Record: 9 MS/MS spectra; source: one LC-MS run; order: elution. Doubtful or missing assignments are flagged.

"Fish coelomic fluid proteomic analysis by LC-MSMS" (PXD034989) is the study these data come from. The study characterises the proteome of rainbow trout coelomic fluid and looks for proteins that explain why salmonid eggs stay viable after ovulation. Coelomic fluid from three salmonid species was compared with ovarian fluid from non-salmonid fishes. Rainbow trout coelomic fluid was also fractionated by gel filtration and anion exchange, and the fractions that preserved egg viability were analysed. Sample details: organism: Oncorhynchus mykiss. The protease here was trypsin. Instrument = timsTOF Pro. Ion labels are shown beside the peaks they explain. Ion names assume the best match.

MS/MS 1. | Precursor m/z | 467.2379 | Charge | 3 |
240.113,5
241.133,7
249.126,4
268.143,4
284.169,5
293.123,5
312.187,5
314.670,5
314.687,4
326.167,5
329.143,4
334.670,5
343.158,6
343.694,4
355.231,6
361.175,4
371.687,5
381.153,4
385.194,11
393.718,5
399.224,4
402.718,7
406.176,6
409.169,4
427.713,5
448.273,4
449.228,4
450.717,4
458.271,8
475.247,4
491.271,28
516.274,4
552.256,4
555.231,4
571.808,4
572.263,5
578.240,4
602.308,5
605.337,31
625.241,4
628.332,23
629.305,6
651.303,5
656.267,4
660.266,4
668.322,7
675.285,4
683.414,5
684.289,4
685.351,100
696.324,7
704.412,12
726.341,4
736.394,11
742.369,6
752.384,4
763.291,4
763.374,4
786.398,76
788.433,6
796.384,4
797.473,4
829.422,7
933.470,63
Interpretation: no peptide assigned
Precursor neutral mass: 1398.692 Da

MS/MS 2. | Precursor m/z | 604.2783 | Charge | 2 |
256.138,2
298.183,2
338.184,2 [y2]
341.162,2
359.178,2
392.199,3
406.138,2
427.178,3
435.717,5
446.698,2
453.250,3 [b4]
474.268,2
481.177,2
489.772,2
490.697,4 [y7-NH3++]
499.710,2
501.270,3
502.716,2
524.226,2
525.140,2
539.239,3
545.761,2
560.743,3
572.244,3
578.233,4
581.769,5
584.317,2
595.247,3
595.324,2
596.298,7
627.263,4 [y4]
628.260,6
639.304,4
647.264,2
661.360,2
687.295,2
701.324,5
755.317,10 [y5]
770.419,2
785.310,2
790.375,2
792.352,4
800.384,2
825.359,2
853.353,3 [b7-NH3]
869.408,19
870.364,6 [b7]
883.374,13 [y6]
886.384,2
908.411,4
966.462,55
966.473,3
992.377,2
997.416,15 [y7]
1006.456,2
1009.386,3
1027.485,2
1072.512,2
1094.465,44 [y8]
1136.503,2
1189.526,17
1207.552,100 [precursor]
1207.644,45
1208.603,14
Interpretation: LPNQQC[+57.0215]EYR
Chance of being right: 0.80
Precursor neutral mass: 1206.542 Da

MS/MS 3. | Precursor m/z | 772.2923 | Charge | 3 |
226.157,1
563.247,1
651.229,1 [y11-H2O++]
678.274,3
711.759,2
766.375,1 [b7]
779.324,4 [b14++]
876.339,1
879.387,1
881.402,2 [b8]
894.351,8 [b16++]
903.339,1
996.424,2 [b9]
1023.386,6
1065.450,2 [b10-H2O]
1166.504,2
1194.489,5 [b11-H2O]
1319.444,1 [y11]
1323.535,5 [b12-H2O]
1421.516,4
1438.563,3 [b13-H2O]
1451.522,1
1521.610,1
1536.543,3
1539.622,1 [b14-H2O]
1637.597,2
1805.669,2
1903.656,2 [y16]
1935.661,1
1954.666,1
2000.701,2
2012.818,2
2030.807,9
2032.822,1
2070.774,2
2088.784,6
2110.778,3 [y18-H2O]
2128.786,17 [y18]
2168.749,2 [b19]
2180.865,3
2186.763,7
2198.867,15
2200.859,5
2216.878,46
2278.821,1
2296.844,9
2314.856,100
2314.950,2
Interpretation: DAPKPQEDDSEEDTDDSM[+15.9949]M[+15.9949]K
Chance of being right: 0.90
PTMs: oxidation on M18 and oxidation on M19
Cleavages seen: 8 of 19
Precursor neutral mass: 2313.855 Da

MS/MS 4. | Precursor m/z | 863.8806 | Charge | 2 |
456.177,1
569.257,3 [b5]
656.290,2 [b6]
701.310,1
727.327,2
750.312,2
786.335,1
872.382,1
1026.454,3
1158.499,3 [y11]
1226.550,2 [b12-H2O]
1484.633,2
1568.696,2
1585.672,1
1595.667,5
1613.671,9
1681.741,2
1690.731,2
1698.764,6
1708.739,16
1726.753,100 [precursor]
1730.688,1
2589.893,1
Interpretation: HWSGTSTSPTAMAVMY
Chance of being right: 0.60
Next best: IEEEDSLSFTSSQSAP (0.10)
Another sequence also explains some of the peaks.
Precursor neutral mass: 1725.747 Da

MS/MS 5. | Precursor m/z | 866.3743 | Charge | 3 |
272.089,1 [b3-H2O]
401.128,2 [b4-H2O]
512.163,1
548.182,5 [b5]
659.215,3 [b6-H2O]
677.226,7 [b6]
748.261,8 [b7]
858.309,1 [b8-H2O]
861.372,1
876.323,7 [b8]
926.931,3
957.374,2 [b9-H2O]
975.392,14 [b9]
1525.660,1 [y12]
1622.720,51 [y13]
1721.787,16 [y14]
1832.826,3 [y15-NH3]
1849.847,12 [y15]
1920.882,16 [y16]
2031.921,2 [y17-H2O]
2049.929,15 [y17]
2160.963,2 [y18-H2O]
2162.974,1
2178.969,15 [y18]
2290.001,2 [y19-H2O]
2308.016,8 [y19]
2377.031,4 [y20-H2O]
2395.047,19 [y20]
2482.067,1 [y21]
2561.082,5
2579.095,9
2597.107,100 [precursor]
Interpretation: DSSEEEAQVPEEEPEHQEIEEK
Chance of being right: 0.90
PTMs: none
Cleavages seen: 10 of 21
Precursor neutral mass: 2596.101 Da

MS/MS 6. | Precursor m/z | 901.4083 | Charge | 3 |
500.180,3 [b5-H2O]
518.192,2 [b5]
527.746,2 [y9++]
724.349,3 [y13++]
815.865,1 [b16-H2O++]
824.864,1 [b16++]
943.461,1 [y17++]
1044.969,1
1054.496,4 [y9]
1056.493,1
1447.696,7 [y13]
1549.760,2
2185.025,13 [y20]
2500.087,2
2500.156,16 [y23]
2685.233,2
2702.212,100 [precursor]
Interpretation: SDPSMPSDLHSTPPQAPDNNPENVR
Chance of being right: 0.90
PTMs: none
Cleavages seen: 5 of 24
Precursor neutral mass: 2701.203 Da

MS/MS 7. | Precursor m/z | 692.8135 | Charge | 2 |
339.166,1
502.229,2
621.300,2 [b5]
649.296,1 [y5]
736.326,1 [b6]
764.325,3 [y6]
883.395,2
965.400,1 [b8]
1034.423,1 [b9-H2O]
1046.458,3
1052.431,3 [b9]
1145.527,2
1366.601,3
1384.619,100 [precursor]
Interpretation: LYSQEDDNSWK
Chance of being right: 0.75
Precursor neutral mass: 1383.612 Da

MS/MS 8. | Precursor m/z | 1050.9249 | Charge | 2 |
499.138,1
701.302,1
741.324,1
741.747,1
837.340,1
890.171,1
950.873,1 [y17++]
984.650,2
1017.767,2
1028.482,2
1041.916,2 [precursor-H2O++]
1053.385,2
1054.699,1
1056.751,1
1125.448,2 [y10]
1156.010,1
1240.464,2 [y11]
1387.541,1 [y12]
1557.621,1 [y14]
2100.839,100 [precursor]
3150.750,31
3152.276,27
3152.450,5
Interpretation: EAVEDGIM[+15.9949]DC[+57.0215]LGGEDEMSK
Chance of being right: 0.90
PTMs: oxidation on M8 and carbamidomethylation on C10
Cleavages seen: 5 of 18
Protein: trypsin (cfi, E7BAR3)
Precursor neutral mass: 2099.835 Da

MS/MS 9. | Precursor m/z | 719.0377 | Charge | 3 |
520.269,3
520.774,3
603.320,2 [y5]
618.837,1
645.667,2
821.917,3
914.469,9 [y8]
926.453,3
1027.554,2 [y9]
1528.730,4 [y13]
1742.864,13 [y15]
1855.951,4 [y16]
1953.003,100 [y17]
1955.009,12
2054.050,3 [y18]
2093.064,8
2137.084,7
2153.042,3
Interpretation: TTPITIGFHC[+57.0215]LPVDSNLNR
Chance of being right: 0.90
PTMs: carbamidomethylation on C10
Cleavages seen: 8 of 18
Precursor neutral mass: 2154.091 Da